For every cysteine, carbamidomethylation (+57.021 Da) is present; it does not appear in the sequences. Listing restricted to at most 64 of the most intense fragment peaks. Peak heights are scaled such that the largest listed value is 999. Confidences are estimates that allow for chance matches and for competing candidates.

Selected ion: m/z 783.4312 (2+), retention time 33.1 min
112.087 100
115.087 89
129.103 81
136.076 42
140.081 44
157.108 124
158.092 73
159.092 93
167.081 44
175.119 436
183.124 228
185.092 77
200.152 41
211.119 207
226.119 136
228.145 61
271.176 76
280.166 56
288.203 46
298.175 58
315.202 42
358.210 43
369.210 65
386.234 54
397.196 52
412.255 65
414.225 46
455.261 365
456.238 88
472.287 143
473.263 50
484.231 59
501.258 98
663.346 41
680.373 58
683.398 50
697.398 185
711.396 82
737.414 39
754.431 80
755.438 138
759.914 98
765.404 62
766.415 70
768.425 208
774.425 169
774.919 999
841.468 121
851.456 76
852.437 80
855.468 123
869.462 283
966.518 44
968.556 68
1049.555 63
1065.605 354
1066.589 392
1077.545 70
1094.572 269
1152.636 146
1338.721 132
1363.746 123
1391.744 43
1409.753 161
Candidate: RAWSPLASPQPSLR [99%]
Modified residues: none
Chemical formula: C70H112N22O19
Error: +0.3 ppm
Explained intensity: 79%
Observed mass: 1564.848 Da
Order taken from the database: A7-S8, P11-S12
Matched peaks:
112.087,immonium R-NH3
157.108,y1-H2O
158.092,y1-NH3
159.092,immonium W
167.081,internal SP-H2O
175.119,y1
185.092,internal SP
200.152,a2
211.119,b2-NH3
226.119,internal PQ
228.145,b2
271.176,y2-NH3
280.166,internal SPL-H2O
288.203,y2
298.175,internal SPL
358.210,y3-NH3
369.210,internal SPLA
386.234,a3
397.196,b3-NH3
414.225,b3
455.261,y4-NH3
472.287,y4
473.263,a4
484.231,b4-NH3
501.258,b4
680.373,y6-NH3
683.398,a6
697.398,y6
711.396,b6
765.404,b7-NH3
766.415,y7-H2O
774.425,precursor-H2O(2+)
774.919,precursor-NH3(2+)
841.468,a8
851.456,b8-H2O
852.437,b8-NH3
855.468,y8
869.462,b8
966.518,b9
968.556,y9
1065.605,y10
1077.545,b10-NH3
1094.572,b10
1152.636,y11
1338.721,y12
1363.746,a13
1391.744,b13
1409.753,y13

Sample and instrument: Experimental condition: run type: standard. Fragmentation used: HCD. Material: synthetic peptides.